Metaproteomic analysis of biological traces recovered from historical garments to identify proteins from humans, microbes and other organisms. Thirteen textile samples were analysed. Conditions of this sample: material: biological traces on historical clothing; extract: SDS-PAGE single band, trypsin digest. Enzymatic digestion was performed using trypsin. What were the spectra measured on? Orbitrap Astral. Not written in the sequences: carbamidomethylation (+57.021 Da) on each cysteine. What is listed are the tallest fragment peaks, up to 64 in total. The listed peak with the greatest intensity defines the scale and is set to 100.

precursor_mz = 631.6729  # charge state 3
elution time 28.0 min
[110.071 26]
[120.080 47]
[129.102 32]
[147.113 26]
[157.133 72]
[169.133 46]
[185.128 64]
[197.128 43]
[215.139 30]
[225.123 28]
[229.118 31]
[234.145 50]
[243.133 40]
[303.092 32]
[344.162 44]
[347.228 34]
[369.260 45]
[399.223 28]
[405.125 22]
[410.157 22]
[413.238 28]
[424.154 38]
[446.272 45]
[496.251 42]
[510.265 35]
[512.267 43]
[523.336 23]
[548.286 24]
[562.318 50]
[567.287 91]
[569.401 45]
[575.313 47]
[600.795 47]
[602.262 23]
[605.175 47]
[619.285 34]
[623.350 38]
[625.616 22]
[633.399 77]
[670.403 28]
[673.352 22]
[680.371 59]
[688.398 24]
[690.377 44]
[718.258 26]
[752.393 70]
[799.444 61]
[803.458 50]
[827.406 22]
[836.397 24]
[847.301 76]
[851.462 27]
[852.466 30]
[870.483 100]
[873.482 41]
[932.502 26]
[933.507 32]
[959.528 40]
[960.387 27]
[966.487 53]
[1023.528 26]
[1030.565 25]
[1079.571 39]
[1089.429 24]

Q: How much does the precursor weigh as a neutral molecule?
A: 1891.997 Da; that is (m/z − 1.00728) times 3.

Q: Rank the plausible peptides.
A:
- RLVPGFEAPVM(ox)LAYSAR [0.99]

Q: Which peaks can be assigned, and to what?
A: F immonium (120.080); int PVM(ox) (344.162); b3 (369.260); y4 (496.251); y9(2+) (512.267); b5 (523.336); y5 (567.287); b6 (670.403); y6 (680.371); b13-H2O(2+) (690.377); b7 (799.444); y7 (827.406); b8-H2O (852.466); b8 (870.483); y9-CH4SO (959.528); y9 (1023.528); y10-CH4SO (1030.565)
Probable co-eluting peptide: LALDVEIATYR/2 at m/z 632.35, with b2 (185.128); b4 (413.238); y4 (510.265); y5 (623.350); y6 (752.393); y7 (851.462); y8 (966.487); y9 (1079.571)